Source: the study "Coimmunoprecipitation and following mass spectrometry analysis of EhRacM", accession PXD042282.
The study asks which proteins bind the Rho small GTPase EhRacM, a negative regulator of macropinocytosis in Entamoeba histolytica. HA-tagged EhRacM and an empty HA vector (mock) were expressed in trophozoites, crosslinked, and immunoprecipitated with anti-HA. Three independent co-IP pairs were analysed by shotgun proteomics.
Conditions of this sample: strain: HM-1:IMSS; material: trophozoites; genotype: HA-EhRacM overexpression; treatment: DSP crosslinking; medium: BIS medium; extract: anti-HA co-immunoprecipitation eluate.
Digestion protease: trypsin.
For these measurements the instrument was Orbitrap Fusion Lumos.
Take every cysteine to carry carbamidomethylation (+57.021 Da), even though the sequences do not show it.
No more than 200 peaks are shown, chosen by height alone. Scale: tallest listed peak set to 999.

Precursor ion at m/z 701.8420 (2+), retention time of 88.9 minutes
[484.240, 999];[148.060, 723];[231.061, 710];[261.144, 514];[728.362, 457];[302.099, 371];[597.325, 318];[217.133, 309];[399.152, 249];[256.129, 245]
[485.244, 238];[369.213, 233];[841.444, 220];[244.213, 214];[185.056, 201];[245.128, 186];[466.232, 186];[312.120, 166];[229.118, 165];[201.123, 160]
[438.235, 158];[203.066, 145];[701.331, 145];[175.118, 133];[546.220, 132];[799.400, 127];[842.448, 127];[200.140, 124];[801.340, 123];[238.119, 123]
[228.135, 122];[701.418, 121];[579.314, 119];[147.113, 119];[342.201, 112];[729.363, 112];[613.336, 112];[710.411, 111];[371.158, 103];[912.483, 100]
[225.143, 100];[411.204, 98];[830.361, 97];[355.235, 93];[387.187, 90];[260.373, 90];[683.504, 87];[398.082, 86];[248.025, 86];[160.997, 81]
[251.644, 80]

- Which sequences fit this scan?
  DDAPFPSALDLIE
Estimated probability: 99%

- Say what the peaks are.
  - 148.06: y1
- 261.14: y2
- 231.06: b2
- 302.10: b3
- 399.15: b4
- 546.22: b5
- 801.34: b8
- 203.07: a2
- 371.16: a4
- 238.12: int. PSA-H2O
- 256.13: int. PSA
- 342.20: int. LDL
- 369.21: int. PSAL
- 387.19: int. SALD
- 484.24: int. PSALD
- 597.33: int. PSALDL
- 613.34: int. PFPSAL
- 485.24: int. PSALD 13C

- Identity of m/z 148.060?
  Peak m/z 148.060 -> y1: the last residue (E), charge 1+.

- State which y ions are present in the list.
  y1 and y2.

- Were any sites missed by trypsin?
  No missed sites.